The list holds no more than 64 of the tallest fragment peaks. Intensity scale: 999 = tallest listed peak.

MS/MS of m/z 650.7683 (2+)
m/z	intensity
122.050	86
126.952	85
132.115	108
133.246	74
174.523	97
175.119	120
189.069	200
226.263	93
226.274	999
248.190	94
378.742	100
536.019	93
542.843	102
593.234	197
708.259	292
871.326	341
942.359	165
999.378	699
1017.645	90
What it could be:
  MGIGAYN[+0.9840]EEC[+57.0215]R [0.99]
Modified residues: deamidation on N7 and carbamidomethylation on C10
Chemical formula: C52H81N15O20S2
Monoisotopic mass: 1299.5224 Da
Mass error: -0.3 ppm
Matched intensity: 50%
Backbone bonds with an ion: 7 of 10
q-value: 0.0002
Stretches of unproven order: M1-G2, E8-C10
Fragment matches: 999.378 = y8, 871.326 = y6, 708.259 = y5, 189.069 = b2, 593.234 = y4, 942.359 = y7, 175.119 = y1

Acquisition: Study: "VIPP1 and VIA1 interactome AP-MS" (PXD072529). The study covers Synechocystis sp. PCC 6803 and Chlamydomonas reinhardtii. Sample conditions: extract: co-immunoprecipitation eluate, in-gel trypsin digest. enzyme=trypsin. Precursors were fragmented using HCD.